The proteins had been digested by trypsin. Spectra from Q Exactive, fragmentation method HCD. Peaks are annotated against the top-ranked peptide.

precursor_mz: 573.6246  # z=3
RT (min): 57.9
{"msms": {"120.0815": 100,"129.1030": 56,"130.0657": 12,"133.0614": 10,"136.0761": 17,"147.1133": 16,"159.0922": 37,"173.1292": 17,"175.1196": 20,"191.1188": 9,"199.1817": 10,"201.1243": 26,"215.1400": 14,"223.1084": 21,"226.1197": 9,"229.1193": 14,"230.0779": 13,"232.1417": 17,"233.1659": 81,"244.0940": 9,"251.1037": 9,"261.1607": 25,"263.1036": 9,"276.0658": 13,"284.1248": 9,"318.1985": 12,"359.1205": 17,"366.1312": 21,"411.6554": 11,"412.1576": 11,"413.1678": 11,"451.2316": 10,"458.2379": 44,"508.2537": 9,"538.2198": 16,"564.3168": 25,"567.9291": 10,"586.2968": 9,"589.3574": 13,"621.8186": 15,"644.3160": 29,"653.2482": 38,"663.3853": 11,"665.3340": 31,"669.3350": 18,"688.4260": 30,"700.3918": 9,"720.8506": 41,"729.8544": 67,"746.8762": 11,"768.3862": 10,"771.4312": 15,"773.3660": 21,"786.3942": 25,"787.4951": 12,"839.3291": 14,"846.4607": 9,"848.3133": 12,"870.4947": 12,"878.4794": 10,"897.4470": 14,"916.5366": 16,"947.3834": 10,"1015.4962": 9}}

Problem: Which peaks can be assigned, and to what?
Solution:
| m/z | ion |
|---|---|
| 175.12 | y1 |
| 232.14 | y2 |
| 458.24 | y4 |
| 644.32 | y5 |
| 773.37 | y6 |
| 451.23 | y7^2 |
| 1015.50 | y8 |
| 508.25 | y8^2 |
| 586.30 | y10^2 |
| 621.82 | y11^2 |
| 665.33 | y12^2 |
| 729.85 | y13^2 |
| 786.39 | y14^2 |
| 261.16 | b2 |
| 720.85 | y13-H2O^2 |
| 233.17 | a2 |
| 284.12 | int. PEG |
| 120.08 | F immonium |
| 159.09 | W immonium |

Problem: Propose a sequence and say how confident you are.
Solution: FLESAGVNKEWPEGR - very high

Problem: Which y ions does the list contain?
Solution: y1, y2, y4, y5, y6, y7, y8, y10, y11, y12, y13 and y14.